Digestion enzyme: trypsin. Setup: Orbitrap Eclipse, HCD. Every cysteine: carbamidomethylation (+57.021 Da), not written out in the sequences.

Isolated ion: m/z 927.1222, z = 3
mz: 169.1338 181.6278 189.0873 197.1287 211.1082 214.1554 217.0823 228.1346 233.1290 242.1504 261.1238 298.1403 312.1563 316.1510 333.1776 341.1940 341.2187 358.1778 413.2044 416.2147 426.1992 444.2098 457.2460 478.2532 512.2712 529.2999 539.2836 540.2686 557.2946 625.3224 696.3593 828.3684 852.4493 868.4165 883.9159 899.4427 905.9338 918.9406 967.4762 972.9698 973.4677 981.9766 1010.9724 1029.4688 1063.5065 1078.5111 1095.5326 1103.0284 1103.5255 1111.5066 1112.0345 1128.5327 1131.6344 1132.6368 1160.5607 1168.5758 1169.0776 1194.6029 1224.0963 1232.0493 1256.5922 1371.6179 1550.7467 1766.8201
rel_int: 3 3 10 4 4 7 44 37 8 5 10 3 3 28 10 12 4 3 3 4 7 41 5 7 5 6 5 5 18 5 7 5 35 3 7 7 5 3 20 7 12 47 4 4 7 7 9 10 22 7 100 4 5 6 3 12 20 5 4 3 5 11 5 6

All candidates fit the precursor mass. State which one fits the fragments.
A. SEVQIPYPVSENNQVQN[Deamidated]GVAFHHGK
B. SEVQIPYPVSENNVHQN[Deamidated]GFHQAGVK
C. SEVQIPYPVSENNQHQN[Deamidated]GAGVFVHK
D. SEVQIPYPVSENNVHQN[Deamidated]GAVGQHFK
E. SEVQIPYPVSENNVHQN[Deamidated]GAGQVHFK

Option A.

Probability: 99%
Identified fragments:
341.1940 y3
478.2532 y4
625.3224 y5
696.3593 y6
852.4493 y8
967.4762 y9
1095.5326 y10
1194.6029 y11
1550.7467 y14
1766.8201 y16
883.9159 y16^2
981.9766 y18^2
1063.5065 y19^2
1112.0345 y20^2
1168.5758 y21^2
217.0823 b2
316.1510 b3
444.2098 b4
557.2946 b5
1078.5111 y10-NH3
972.9698 y18-H2O^2
973.4677 y18-NH3^2
1103.0284 y20-H2O^2
1103.5255 y20-NH3^2
1224.0963 y22-NH3^2
298.1403 b3-H2O
426.1992 b4-H2O
539.2836 b5-H2O
540.2686 b5-NH3
189.0873 a2
416.2147 a4
529.2999 a5
169.1338 int. PV-CO
197.1287 int. PV
214.1554 int. QI-CO
228.1346 int. VQ
233.1290 int. PY-CO
242.1504 int. QI
261.1238 int. PY
341.2187 int. VQI
358.1778 int. PYP
413.2044 int. PVSE
457.2460 int. PYPV
1169.0776 y21^2 isotope